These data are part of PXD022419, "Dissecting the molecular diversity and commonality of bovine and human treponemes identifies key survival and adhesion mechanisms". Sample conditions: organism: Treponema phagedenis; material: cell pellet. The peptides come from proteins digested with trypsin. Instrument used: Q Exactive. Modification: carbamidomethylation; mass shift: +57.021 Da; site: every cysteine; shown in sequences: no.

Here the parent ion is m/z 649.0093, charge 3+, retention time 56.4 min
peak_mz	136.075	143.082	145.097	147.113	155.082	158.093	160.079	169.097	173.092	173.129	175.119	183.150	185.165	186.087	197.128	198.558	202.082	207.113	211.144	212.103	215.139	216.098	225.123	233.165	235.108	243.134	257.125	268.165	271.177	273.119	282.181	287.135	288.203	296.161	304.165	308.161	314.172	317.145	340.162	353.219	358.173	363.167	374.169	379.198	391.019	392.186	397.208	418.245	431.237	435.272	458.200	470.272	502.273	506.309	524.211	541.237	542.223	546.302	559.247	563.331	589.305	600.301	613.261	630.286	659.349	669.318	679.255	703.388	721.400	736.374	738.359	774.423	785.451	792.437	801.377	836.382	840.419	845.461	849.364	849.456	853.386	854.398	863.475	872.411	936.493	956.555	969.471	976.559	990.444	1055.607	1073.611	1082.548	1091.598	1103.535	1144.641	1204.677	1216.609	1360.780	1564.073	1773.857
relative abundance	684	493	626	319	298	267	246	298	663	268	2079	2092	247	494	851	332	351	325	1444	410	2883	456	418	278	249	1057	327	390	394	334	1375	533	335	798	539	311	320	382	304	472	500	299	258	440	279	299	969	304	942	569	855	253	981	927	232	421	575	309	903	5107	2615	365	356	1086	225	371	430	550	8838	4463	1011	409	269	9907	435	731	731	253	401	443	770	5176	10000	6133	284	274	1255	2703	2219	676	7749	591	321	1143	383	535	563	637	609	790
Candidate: EIATGQSNAPLAAASGAFIR
Confidence in the match: 99%
Mods: none
Formula: C84H137N25O28
Theoretical neutral mass: 1944.0065 Da
Backbone bonds with an ion: 14 of 19
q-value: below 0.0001
Assigned peaks:
863.475 y9
792.437 y8
721.400 y7
1073.611 y11
872.411 b9
854.398 b9-H2O
563.331 y5
215.139 a2
976.559 y10
183.150 int PL-CO
175.119 y1
211.144 int PL
282.181 int APL
969.471 b10
243.134 b2
397.208 b4-H2O
506.309 y4
296.161 b3-H2O
1055.607 y11-H2O
173.092 int AT
145.097 int AT-CO
1082.548 b11
435.272 y3
703.388 y7-H2O
287.135 int TGQ
358.173 int ATGQ
186.087 int GQ
143.082 int AA
353.219 int APLA
216.098 int QS
801.377 b8
225.123 b2-H2O
774.423 y8-H2O
271.177 y2-NH3
1144.641 y12
669.318 b7-H2O
600.301 b6
202.082 int SN
288.203 y2
273.119 int GQS
314.172 b3
546.302 y5-NH3
418.245 y3-NH3
363.167 int SGAF
155.082 int AT-H2O
169.097 int AP
158.093 y1-NH3
374.169 int TGQS
845.461 y9-H2O